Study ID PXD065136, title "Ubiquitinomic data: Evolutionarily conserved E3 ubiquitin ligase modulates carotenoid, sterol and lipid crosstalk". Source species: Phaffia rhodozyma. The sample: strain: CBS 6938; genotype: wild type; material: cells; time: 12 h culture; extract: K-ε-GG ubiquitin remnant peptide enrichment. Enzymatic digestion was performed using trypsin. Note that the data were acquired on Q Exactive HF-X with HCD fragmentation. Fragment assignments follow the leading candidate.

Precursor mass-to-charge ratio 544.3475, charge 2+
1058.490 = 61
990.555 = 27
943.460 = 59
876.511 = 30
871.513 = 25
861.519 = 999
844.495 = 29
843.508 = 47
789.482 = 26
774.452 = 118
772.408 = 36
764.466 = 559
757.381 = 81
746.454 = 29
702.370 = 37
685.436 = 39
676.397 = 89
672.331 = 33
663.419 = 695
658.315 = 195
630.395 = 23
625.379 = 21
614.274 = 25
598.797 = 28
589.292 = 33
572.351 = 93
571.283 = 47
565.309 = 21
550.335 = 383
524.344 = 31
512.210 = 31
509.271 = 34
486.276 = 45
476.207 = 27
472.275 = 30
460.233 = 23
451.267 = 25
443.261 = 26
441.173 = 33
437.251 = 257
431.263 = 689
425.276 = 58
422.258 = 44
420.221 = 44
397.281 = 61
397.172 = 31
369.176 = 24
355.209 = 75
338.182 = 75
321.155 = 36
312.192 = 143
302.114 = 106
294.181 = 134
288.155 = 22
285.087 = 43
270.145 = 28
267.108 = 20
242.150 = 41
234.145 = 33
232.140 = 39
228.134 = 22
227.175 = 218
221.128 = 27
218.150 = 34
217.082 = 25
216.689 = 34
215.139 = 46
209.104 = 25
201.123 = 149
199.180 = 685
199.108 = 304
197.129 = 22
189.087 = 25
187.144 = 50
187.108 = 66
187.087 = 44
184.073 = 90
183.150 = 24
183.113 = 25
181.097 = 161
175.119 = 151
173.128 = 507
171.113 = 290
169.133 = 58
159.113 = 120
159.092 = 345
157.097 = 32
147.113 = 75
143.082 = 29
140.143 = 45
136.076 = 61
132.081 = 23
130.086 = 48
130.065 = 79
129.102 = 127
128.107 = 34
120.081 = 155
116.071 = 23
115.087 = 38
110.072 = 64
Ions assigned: 175.119 y1+, 338.182 y2+, 437.251 y3+, 550.335 y4+, 663.419 y5+, 764.466 y6+, 861.519 y7+, 431.263 y7++, 227.175 b2+, 425.276 b4+, 321.155 y2-NH3+, 420.221 y3-NH3+, 746.454 y6-H2O+, 843.508 y7-H2O+, 844.495 y7-NH3+, 422.258 y7-H2O++, 199.180 a2+, 397.281 a4+, 171.113 PT-CO internal, 181.097 PT-H2O internal, 187.144 TL-CO internal, 197.129 TL-H2O internal, 199.108 PT internal, 215.139 TL internal, 294.181 LPT-H2O internal, 312.192 LPT internal, 524.344 PTLIV internal, 136.076 imm(Y)
Ranking:
- LLPTLIVYR - near certain
Modified residues: none; Molecular formula: C53H90N12O12; Calculated monoisotopic mass: 1086.6801 Da; Precursor error: +0.3 ppm; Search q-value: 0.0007; Source protein: Conserved phosducin-like protein (A0A0F7SP41); Position in protein: 178-186; Species: Phaffia rhodozyma; Observed mass: 1086.680 Da; Residues the ladder does not order: none